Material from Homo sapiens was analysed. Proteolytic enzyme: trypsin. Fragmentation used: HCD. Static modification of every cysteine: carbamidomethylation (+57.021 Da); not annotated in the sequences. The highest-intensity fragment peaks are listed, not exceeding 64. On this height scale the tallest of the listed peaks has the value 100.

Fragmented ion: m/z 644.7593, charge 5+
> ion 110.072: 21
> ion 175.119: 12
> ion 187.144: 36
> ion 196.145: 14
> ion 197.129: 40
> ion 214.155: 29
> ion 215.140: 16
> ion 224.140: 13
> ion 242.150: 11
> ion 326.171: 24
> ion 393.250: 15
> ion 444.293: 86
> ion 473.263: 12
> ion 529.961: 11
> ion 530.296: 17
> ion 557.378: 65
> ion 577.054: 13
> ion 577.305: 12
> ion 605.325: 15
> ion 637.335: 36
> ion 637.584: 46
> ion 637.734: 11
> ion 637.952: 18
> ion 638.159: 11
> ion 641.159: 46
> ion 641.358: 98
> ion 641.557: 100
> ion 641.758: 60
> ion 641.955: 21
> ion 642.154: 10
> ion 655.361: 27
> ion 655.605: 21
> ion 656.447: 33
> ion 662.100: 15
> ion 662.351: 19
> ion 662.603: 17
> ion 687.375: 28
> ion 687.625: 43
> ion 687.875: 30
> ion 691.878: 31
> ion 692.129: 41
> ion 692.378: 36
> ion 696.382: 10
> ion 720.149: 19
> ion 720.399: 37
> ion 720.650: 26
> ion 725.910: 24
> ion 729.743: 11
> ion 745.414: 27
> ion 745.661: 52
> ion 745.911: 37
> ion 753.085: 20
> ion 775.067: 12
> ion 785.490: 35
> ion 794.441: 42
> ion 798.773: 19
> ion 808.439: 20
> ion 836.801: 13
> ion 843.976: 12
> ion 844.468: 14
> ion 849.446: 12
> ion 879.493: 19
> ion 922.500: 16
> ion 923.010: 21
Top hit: QLTLEQLHAVEISAVHSRDHGLEVLGLVR - firm, 99%
Formula: C141H235N43O43 | Theoretical neutral mass: 3218.7524 Da | Precursor error: +2.4 ppm
Peak identities: 110.07 -> immonium H, 175.12 -> y1+, 214.16 -> a2+, 224.14 -> b2-H2O+, 242.15 -> b2+, 326.17 -> b3-NH3+, 393.25 -> y7++, 444.29 -> y4+, 473.26 -> b8-H2O++, 529.96 -> y14+++, 530.30 -> y14+++ M+1, 557.38 -> y5+, 641.16 -> p-H2O^5, 641.36 -> p-NH3^5, 641.56 -> p-NH3^5 M+1, 641.76 -> p-NH3^5 M+2, 641.96 -> p-NH3^5 M+3, 656.45 -> y6+, 696.38 -> y19+++, 725.91 -> y13++, 753.09 -> y21+++, 785.49 -> y7+, 794.44 -> y14++, 798.77 -> y22+++, 808.44 -> b15-NH3++, 843.98 -> y15++, 879.49 -> y16++, 923.01 -> y17++